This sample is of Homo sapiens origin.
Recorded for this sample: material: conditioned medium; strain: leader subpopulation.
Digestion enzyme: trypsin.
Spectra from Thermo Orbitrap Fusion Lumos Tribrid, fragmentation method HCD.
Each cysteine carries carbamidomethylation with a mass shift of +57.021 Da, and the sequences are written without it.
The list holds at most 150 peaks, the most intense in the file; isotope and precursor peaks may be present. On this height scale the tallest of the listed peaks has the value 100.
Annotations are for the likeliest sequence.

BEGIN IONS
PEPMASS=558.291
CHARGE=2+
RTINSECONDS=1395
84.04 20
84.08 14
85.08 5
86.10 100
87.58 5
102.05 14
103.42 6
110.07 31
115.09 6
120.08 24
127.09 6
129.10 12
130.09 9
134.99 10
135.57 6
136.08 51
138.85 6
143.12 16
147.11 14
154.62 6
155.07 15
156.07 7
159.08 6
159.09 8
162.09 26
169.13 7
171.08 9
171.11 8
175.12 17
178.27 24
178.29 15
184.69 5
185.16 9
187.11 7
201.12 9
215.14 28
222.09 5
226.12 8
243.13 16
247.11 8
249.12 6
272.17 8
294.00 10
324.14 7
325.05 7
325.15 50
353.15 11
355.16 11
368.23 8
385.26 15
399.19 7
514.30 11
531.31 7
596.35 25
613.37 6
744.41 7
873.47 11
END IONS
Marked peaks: 175.12 y1, 385.26 y3, 514.30 y4, 613.37 y5, 744.41 y6, 243.13 b2, 368.23 y3-NH3, 215.14 a2, 84.04 imm E-H2O, 86.10 imm L/I, 102.05 imm E
Candidate sequences:
1) IEEMVEPLR (99%)
Modifications: none
Explained intensity: 30%
Cleavages seen: 6 of 8
Protein match: UDP-glucuronic acid decarboxylase 1 (UXS1, Q8NBZ7)
Taxon: Homo sapiens
Order taken from the database: I1-E2, P7-L8